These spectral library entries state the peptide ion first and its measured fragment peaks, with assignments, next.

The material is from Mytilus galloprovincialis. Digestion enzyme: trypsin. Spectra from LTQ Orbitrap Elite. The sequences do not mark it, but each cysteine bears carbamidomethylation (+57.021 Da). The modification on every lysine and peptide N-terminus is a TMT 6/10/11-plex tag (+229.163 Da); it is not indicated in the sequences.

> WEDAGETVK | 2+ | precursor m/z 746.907
110.071  3
136.076  5
143.118  3
159.092  5 [immonium W]
173.129  4
173.150  3
175.120  2
175.157  2
186.153  2
188.160  9
201.124  3
230.170  71 [whole tag]
244.130  2
251.248  85
253.255  71
255.249  41
255.261  100
259.262  30
273.136  3
319.220  2
351.313  4
373.138  2
375.273  2
376.275  20 [y1]
388.257  6 [a1]
416.249  6 [b1]
445.683  2
475.345  5 [y2]
517.299  5 [a2]
531.294  2
545.292  7 [b2]
553.667  2
576.393  7 [y3]
588.157  2
588.342  2
660.319  26 [b3]
731.358  4 [b4]
788.379  4 [b5]
811.308  2
815.412  2
832.758  2
833.494  10 [y6]
889.425  6 [a6]
917.421  11 [b6]
948.521  4 [y7]
990.480  3 [a7]
1000.452  2 [b7-18]
1018.469  3 [b7]
1066.261  2
1077.562  5 [y8]
1111.754  4
1117.532  3 [b8]
1146.301  2
1152.572  2
1225.420  3
1302.430  3
1318.672  4
1335.678  22
1338.691  10
1352.284  2
1412.121  3
1444.183  3
1464.713  3
1491.630  3
Posterior probability: 99%